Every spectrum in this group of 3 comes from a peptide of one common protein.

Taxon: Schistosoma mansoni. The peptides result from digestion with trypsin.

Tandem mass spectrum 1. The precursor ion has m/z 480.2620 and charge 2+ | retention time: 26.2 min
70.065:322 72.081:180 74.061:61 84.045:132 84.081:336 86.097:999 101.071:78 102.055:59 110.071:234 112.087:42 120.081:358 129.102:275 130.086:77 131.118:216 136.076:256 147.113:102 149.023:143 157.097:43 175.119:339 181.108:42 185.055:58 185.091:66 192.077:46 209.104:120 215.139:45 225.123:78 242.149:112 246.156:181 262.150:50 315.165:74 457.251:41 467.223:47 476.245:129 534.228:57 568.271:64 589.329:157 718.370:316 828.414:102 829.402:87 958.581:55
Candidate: LQEITEAR
Confidence: 0.99
Marked peaks:
86.10 imm. L/I
175.12 y1+
718.37 y6+
246.16 y2+
589.33 y5+
84.05 imm. E-H2O
476.25 y4+
242.15 b2+
828.41 y7-H2O+
829.40 y7-NH3+
101.07 imm. Q
225.12 b2-NH3+
74.06 imm. T
102.06 imm. E
215.14 internal-IT
112.09 imm. R-NH3

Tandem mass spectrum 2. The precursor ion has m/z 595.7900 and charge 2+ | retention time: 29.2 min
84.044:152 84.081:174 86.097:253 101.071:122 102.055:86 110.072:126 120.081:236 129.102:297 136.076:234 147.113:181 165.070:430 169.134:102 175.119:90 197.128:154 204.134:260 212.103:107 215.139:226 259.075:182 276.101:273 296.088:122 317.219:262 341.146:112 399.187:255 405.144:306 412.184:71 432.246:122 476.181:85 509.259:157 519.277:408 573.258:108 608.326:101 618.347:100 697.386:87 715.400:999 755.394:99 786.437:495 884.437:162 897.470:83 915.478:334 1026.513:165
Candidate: M[+15.9949]QEAPVSDLGK
Confidence: 0.99
Marked peaks:
715.40 y7+
786.44 y8+
519.28 y5+
915.48 y9+
405.14 b3+
129.10 y1-H2O+
276.10 b2+
317.22 y3+
204.13 y2+
399.19 internal-PVSD
86.10 imm. L/I
259.08 b2-NH3+
147.11 y1+
84.08 imm. K-NH3
1026.51 y10-NH3+
197.13 internal-PV
84.04 imm. E-H2O
101.07 imm. Q
432.25 y4+
341.15 b3-CH4SO+
212.10 b2-CH4SO+
169.13 internal-PV-CO
618.35 y6+
697.39 y7-H2O+
102.06 imm. E
476.18 b4+
897.47 y9-H2O+
412.18 b4-CH4SO+

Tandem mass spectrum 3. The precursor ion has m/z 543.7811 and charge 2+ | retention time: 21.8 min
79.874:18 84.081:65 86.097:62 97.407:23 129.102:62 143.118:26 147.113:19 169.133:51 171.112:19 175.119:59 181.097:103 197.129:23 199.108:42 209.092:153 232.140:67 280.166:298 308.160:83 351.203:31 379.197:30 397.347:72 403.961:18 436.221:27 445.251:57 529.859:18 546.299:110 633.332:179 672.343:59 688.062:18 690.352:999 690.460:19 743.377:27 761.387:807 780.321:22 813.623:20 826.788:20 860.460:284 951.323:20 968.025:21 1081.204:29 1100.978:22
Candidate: EPVAGSTNVGR
Confidence: 0.99
Marked peaks:
690.35 y7+
761.39 y8+
860.46 y9+
633.33 y6+
209.09 b2-H2O+
546.30 y5+
308.16 b3-H2O+
232.14 y2+
175.12 y1+
672.34 y7-H2O+
445.25 y4+
169.13 internal-PV-CO
199.11 a2+
379.20 b4-H2O+
743.38 y8-H2O+
436.22 b5-H2O+
143.12 internal-VA-CO
197.13 internal-PV
171.11 internal-VA

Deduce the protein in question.
Spectrin alpha chain (A0A5K4F8H0).